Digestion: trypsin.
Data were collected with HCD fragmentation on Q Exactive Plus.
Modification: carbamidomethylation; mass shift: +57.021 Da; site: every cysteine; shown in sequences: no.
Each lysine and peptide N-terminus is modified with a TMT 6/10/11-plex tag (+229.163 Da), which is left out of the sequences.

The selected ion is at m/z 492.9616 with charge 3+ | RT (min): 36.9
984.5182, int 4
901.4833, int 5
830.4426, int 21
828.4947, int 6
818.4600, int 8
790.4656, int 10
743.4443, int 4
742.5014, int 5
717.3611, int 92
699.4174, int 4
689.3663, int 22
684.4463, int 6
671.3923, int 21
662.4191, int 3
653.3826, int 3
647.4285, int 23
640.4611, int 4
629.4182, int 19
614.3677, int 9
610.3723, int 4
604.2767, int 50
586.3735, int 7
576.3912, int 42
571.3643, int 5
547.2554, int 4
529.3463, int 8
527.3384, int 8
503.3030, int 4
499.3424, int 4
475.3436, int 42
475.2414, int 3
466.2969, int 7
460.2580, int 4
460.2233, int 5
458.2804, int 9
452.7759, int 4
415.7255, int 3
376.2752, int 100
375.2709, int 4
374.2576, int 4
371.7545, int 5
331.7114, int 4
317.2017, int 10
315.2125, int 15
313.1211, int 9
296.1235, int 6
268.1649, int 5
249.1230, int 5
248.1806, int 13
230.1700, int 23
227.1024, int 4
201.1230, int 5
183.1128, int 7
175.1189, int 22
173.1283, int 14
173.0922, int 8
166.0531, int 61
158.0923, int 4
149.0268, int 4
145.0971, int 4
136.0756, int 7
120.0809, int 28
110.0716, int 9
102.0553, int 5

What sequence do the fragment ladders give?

Charge 3+ and m/z 492.9616 put the neutral mass of the precursor at 1475.863 Da.

In the y series, reading runs from the C-terminus and begins at water plus a proton (19.018):
y1 376.2752: +357.2574 = K(+229.16)
y2 475.3436: +99.0684 = V
y3 576.3912: +101.0476 = T
y4 647.4285: +71.0373 = A
Step from the last y ion to MH+: 829.44 = an unread stretch

Starting from a proton (1.007), the b series reads from the N-terminus:
b2 460.2233: +459.2160 = tentatively D + D, after taking off the terminal +229.16
b3 547.2554: +87.0321 = S
b4 604.2767: +57.0213 = G
b5 717.3611: +113.0844 = L/I
b6 830.4426: +113.0815 = L/I
b7 901.4833: +71.0407 = A
Step from the last b ion to MH+ less water: 557.38 = an unread stretch

Partial sequence: [459.2160 Da]SGLLATVK. I and L are not distinguished.

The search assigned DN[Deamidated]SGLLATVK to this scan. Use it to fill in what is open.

[TMT6plex]-DN[Deamidated] weighs 459.217, for the gap of 459.2160.
Total: 1475.860 Da calculated, 1475.863 Da from the precursor.

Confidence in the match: confident, 98%
Annotation: internal-AT-CO = 145.0971, internal-AT = 173.0922, internal-TV-CO = 173.1283, internal-TV-H2O = 183.1128, internal-TV = 201.1230, intact tag = 230.1700, y4-H2O++ = 315.2125, a1 = 317.2017, y5-H2O++ = 371.7545, y1 = 376.2752, b2 = 460.2233, y2 = 475.3436, b3 = 547.2554, y3 = 576.3912, b4 = 604.2767, y4-H2O = 629.4182, y4 = 647.4285, a5 = 689.3663, b5 = 717.3611, y5-H2O = 742.5014, b6 = 830.4426, b7 = 901.4833, b8-H2O = 984.5182